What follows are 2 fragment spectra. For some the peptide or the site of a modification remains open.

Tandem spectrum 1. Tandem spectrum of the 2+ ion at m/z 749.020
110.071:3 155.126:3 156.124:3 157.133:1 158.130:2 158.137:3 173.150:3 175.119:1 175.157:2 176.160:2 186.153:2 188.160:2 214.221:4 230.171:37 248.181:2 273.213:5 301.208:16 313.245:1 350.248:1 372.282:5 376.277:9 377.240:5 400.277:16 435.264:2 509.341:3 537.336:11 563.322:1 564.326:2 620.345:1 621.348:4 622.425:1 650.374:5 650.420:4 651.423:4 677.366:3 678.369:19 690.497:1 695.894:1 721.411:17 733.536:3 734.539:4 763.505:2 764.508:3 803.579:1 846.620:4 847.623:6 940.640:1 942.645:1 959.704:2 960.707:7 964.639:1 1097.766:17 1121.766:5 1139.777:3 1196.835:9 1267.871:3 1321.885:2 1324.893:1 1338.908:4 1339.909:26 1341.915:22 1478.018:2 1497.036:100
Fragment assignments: 110.071 [H immonium]; 230.171 [cleaved tag]; 273.213 [a(1)]; 301.208 [b(1)]; 372.282 [a(2)]; 376.277 [y(1)]; 400.277 [b(2)]; 509.341 [a(3)]; 537.336 [b(3)]; 622.425 [a(4)]; 650.420 [b(4)]; 651.423 [b(4) isotope]; 733.536 [y(2)]; 734.539 [y(2) isotope]; 763.505 [b(5)]; 764.508 [b(5) isotope]; 846.620 [y(3)]; 847.623 [y(3) isotope]; 959.704 [y(4)]; 960.707 [y(4) isotope]
Hits:
1. [+229.1629]-AVHLLK[+229.1629]K[+229.1629] with an M+1 precursor	very high, 99%

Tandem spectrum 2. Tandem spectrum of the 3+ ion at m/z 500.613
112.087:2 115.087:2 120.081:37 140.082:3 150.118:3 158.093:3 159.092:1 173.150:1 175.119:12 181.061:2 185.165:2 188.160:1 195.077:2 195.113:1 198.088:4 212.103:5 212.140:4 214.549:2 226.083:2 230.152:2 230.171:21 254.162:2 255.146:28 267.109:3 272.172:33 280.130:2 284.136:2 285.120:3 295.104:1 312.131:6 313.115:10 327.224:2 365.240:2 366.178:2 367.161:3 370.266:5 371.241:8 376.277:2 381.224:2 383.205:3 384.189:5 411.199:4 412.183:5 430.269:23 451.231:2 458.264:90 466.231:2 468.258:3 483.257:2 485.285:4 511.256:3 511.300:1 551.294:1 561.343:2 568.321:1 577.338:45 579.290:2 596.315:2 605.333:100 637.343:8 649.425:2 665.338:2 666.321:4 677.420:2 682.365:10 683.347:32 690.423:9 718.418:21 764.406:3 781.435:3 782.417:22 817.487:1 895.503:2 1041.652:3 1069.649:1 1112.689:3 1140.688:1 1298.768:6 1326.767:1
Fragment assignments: 112.087 [R-17 immonium]; 120.081 [F immonium]; 158.093 [y(1)-17]; 175.119 [y(1)]; 230.171 [cleaved tag]; 254.162 [y(2)-18]; 255.146 [y(2)-17]; 272.172 [y(2)]; 295.104 [internal NTN[-17.0265]-18]; 313.115 [internal NTN[-17.0265]]; 327.224 [b(1)]; 371.241 [y(3)]; 412.183 [internal VNTN[-17.0265]]; 430.269 [a(2)]; 451.231 [y(4)-17]; 458.264 [b(2)]; 468.258 [y(4)]; 551.294 [y(5)-18]; 577.338 [a(3)]; 605.333 [b(3)]; 665.338 [y(6)-18]; 666.321 [y(6)-17]; 683.347 [y(6)]; 690.423 [a(4)]; 718.418 [b(4)]; 764.406 [y(7)-18]; 782.417 [y(7)]; 817.487 [b(5)]; 895.503 [y(8)]
Hits:
1. [+229.1629]-PMFIVNTN[-17.0265]VPR	very low, 35%
2. [+229.1629]-PMFIVN[-17.0265]TNVPR	very low, 35%
3. another sequence or form	very low, 30%
The site of the modification is ambiguous.

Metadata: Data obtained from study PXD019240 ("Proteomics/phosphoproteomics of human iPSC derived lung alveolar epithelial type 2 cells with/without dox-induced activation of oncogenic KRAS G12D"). Biological source: Homo sapiens. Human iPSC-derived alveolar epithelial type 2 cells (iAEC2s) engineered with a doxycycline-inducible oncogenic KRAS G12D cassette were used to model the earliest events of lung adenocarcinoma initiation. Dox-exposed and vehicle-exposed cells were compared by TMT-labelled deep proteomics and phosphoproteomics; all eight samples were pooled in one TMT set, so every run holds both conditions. The proteins had been digested by trypsin. Tandem mass spectra were obtained on Q Exactive HF-X. Fragments with a clear isotope pattern were recalculated as singly charged ions.